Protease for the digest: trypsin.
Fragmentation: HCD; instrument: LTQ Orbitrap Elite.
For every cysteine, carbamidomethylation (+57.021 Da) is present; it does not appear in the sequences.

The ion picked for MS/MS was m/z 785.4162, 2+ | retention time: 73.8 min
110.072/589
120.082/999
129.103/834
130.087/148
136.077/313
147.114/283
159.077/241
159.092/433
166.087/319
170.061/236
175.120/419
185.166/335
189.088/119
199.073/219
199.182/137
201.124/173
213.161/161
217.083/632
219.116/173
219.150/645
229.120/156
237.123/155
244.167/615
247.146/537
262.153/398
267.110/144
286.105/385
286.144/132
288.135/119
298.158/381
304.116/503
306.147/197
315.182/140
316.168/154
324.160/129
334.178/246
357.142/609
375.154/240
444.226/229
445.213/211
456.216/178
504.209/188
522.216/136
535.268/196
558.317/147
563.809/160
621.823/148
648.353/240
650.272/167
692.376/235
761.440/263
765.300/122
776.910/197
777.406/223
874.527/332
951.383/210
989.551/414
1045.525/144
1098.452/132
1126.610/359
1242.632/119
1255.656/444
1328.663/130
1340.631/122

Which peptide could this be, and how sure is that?
WKEHDLLLTMQR - 0.99

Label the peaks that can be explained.
110.07 H immonium, 159.09 W immonium, 175.12 y1+, 298.16 b2-NH3+, 315.18 b2+, 444.23 b3+, 535.27 y4+, 563.81 y9++, 648.35 y5+, 692.38 y11++, 761.44 y6+, 776.91 prec-NH3++, 777.41 prec-NH3++ isotope, 874.53 y7+, 989.55 y8+, 1126.61 y9+, 1255.66 y10+

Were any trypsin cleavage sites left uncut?
Cleavage was missed after K2, for a total of 1.

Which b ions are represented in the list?
b2 and b3.